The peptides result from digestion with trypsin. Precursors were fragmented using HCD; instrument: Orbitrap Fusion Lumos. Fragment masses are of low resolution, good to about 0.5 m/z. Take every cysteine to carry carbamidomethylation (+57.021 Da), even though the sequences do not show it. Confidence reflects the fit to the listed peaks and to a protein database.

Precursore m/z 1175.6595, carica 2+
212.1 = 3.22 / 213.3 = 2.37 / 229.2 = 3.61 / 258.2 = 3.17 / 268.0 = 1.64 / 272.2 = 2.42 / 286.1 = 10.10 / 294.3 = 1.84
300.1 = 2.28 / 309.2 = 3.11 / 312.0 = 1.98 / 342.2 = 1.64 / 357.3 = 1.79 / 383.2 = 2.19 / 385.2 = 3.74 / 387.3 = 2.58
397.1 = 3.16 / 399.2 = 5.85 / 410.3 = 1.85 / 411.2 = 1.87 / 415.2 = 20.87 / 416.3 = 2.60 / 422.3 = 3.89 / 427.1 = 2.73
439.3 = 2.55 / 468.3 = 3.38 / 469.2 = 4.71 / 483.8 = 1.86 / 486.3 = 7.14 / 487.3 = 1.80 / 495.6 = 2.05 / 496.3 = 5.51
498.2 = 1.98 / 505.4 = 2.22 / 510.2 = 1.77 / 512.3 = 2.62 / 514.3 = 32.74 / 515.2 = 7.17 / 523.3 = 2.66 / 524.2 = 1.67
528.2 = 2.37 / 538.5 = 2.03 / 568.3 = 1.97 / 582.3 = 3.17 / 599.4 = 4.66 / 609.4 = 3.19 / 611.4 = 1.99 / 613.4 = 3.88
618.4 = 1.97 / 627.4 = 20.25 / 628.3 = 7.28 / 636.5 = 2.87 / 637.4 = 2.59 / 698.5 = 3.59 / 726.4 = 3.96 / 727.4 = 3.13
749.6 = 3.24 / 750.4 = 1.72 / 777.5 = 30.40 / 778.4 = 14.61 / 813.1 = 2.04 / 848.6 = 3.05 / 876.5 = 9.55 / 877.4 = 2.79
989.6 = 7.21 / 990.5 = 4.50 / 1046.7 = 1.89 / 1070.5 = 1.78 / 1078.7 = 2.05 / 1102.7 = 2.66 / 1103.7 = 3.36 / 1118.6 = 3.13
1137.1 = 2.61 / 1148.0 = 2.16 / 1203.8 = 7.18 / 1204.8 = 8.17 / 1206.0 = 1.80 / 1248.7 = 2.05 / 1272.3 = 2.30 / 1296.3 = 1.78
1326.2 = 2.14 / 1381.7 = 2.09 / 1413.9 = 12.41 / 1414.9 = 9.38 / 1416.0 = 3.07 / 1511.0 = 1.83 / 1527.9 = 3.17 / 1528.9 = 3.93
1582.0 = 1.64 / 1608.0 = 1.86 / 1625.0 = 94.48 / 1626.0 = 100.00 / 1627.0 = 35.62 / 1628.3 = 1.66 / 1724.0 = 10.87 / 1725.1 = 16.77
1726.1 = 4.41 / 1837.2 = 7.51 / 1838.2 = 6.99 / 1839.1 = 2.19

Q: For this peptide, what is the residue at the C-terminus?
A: Arginine (R)

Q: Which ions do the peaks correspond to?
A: 258.2 -> a3; 272.2 -> y2; 286.1 -> b3; 387.3 -> a4; 397.1 -> b4-H2O; 415.2 -> b4; 416.3 -> b4 isotope; 486.3 -> a5; 496.3 -> b5-H2O; 514.3 -> b5; 515.2 -> b5 isotope; 599.4 -> a6; 609.4 -> b6-H2O; 627.4 -> b6; 628.3 -> b6 isotope; 698.5 -> a7; 726.4 -> b7; 777.5 -> y7; 778.4 -> y7 isotope; 813.1 -> y15++; 876.5 -> y8; 877.4 -> y8 isotope; 989.6 -> y9; 990.5 -> y9 isotope; 1102.7 -> y10; 1203.8 -> y11; 1248.7 -> b12; 1413.9 -> y13; 1414.9 -> y13 isotope; 1527.9 -> y14; 1625.0 -> y15; 1626.0 -> y15 isotope; 1724.0 -> y16; 1837.2 -> y17; 1838.2 -> y17 isotope

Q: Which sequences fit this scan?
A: DGLEVIVPNPITILVPSTGYPR [99%]

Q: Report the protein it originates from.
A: Titin (TTN, Q8WZ42), residues 14329 to 14350.

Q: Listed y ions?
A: y2, y7, y8, y9, y10, y11, y13, y14, y15, y16 and y17.

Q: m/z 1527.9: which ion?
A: The peak at m/z 1527.9 is the ion y14, which here means the last 14 residues (NPITILVPSTGYPR), charge 1+.